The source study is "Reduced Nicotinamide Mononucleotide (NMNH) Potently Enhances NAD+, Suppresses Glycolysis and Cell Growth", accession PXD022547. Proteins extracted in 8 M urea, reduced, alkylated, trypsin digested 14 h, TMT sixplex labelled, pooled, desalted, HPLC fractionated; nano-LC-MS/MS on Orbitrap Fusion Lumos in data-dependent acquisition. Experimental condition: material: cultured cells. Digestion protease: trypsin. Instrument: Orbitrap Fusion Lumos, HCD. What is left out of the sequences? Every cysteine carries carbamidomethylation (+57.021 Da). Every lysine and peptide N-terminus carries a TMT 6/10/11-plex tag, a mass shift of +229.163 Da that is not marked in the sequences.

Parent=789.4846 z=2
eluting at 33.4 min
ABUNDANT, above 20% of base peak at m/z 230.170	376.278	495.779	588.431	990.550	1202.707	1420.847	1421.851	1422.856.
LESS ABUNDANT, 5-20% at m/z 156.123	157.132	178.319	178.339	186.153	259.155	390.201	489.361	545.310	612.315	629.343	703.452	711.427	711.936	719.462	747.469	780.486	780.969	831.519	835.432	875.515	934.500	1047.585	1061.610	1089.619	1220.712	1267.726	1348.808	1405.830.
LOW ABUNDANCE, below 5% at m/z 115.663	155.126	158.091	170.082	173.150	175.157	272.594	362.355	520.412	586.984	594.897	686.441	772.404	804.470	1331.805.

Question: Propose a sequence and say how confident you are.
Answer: CKQDVLK
Reliability: 99%

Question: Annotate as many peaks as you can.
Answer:
376.278  y1
489.361  y2
588.431  y3
703.452  y4
831.519  y5
594.897  y6++
390.201  b1
747.469  b2
875.515  b3
990.550  b4
495.779  b4++
1089.619  b5
545.310  b5++
1202.707  b6
686.441  y4-NH3
719.462  a2
780.486  precursor-H2O++
780.969  precursor-NH3++
230.170  intact tag